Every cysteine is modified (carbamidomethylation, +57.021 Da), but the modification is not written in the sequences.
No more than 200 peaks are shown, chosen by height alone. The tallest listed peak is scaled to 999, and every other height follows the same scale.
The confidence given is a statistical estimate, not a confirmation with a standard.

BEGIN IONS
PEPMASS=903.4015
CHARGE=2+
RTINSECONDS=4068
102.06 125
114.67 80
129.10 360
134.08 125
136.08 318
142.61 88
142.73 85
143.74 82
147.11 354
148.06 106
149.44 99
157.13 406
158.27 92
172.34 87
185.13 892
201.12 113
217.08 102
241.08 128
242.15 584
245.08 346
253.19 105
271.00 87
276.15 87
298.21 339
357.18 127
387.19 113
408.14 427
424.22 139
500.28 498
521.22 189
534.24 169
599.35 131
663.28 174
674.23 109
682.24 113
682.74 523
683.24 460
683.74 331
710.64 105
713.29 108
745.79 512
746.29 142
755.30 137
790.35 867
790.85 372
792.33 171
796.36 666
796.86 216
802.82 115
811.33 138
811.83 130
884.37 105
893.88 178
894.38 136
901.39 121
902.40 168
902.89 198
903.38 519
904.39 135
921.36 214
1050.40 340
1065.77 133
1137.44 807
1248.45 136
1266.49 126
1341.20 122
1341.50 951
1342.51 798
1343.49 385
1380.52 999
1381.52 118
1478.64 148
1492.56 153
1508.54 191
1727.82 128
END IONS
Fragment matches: 147.11 (y1 +K), 276.15 (y2 +E), 534.24 (y4 +EE), 663.28 (y5 +E), 792.33 (y6 +E), 921.36 (y7 +E), 1050.40 (y8 +E), 1137.44 (y9 +S), 1380.52 (y11 +DQ), 811.33 (y13^2 +IQ), 185.13 (b2 +AL), 298.21 (b3 +I), 129.10 (y1-H2O), 387.19 (y3-H2O), 745.79 (y12-H2O^2), 802.82 (y13-NH3^2), 157.13 (a2), 357.18 (internal IQD), 102.06 (imm. E), 746.29 (y12-H2O^2 13C), 811.83 (y13^2 13C), 1381.52 (y11 13C)
Ranking:
1) ALIQDQSEEEEEEEK | near certain
Modifications: none
Elemental formula: C73H116N18O35
Calculated monoisotopic mass: 1804.7850 Da

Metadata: The specimen is from Homo sapiens. The sample: material: colorectal tissue, microdissected cells (FFPE); clinical group: cancer. Fragmentation was carried out by HCD.